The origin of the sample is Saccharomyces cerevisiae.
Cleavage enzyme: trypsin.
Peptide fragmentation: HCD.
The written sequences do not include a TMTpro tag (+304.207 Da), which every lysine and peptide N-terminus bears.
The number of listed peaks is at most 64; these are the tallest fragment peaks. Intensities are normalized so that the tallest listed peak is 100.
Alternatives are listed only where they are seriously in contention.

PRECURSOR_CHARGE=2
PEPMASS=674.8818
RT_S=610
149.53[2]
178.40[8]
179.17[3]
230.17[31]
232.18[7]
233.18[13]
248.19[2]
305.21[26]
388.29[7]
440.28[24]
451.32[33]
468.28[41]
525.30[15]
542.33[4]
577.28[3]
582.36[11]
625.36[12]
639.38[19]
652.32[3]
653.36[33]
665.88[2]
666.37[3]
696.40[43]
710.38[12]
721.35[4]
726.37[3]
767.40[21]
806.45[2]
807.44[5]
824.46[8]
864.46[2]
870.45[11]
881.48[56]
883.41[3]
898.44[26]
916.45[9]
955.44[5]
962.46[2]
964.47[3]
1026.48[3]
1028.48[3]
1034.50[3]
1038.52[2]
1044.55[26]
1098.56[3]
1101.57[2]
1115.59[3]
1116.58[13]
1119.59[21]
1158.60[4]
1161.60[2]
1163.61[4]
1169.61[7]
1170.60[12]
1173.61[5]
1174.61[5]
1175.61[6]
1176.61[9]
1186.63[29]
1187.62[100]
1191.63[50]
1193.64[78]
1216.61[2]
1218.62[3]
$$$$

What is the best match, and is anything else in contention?
YGQGGMK, 99%

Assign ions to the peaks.
mz,ion
451.32,y1
582.36,y2
639.38,y3
696.40,y4
824.46,y5
881.48,y6
468.28,b1
525.30,b2
653.36,b3
710.38,b4
767.40,b5
898.44,b6
807.44,y5-NH3
864.46,y6-NH3
440.28,a1
625.36,a3
870.45,a6
665.88,p-H2O²⁺
666.37,p-NH3²⁺
305.21,intact tag